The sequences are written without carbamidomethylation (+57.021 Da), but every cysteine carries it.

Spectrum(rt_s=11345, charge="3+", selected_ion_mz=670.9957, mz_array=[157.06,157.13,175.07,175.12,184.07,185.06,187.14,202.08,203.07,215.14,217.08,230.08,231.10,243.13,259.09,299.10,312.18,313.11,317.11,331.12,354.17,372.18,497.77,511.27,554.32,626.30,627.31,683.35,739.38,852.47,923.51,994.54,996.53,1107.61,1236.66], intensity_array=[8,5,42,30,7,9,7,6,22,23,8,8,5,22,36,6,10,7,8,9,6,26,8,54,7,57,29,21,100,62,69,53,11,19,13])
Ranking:
1) DSNDTLEELAAILDQAHR (very high)
Modified residues: none
Mass error: -0.1 ppm
Bonds covered: 13 of 17
Source protein: MBL fold metallo-hydrolase (PA3614, Q9HY12)
Location: 223-240
Organism: Pseudomonas aeruginosa
Stretches of unproven order: D1-S2, D4-L6, Q15-A16
Identified fragments:
739.38 → y6
923.51 → y8
852.47 → y7
626.30 → y5
511.27 → y4
994.54 → y9
175.07 → a2
259.09 → internal EE
175.12 → y1
372.18 → internal LEE
215.14 → internal TL
243.13 → internal LE
203.07 → b2
683.35 → y12^2+
1107.61 → y10
1236.66 → y11
312.18 → y2
331.12 → internal NDT
185.06 → b2-H2O
317.11 → b3
230.08 → internal ND
497.77 → y9^2+
217.08 → internal DT
187.14 → internal TL-CO
554.32 → y10^2+
184.07 → internal SN-H2O
313.11 → internal NDT-H2O
202.08 → internal SN
354.17 → internal LEE-H2O
299.10 → b3-H2O
231.10 → internal EE-CO

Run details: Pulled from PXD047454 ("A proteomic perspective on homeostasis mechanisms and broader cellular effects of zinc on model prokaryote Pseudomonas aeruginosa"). Sample origin: Pseudomonas aeruginosa PAO1. Sample details: material: cells; medium: M9 minimal medium; time: 16 h (mid-log phase). Proteins were subjected to digestion with trypsin. Instrument of acquisition: Q Exactive.